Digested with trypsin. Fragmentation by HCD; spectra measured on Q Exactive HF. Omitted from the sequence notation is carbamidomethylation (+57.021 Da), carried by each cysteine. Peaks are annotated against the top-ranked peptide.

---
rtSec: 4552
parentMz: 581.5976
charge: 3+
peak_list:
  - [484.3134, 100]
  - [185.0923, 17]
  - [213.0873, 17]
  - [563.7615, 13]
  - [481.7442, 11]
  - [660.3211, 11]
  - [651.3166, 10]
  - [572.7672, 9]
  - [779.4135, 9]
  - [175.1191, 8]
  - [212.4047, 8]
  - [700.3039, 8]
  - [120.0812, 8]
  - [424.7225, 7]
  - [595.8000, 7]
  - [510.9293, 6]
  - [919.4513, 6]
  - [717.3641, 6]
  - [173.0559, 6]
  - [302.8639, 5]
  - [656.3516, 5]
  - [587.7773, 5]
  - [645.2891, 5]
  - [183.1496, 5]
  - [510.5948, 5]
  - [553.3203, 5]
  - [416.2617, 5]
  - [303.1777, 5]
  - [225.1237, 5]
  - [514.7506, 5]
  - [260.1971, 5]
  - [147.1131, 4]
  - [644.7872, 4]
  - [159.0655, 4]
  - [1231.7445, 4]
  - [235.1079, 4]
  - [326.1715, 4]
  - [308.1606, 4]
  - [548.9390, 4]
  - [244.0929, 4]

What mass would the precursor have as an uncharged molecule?
Subtract 1.00728 from the m/z and multiply the result by 3: 1741.771 Da.

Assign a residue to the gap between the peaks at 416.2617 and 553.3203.
Delta = 137.0586; match: histidine (H) (residue mass 137.0589).

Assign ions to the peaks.
m/z 185.0923: a(2)
m/z 213.0873: b(2)
m/z 481.7442: y(8)-H3PO4++
m/z 660.3211: y(11)-H3PO4++
m/z 779.4135: y(6)
m/z 175.1191: y(1)
m/z 700.3039: y(11)-H2O++
m/z 424.7225: y(7)-H3PO4++
m/z 595.8000: y(10)-H3PO4++
m/z 645.2891: y(10)++ isotope
m/z 553.3203: y(4)
m/z 416.2617: y(3)
m/z 303.1777: y(2)
m/z 644.7872: y(10)++
m/z 326.1715: b(3)
m/z 308.1606: b(3)-H2O
m/z 548.9390: precursor-H3PO4+++

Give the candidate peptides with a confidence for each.
DPIEDINS[Phospho]PEHIQR, secure

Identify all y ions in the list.
y1, y2, y3, y4, y6 and y10.

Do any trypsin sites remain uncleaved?
No.

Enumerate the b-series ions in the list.
b2 and b3.

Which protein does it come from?
Gamma-aminobutyric acid type B receptor subunit 2 (GABBR2, O75899), residues 877 to 890.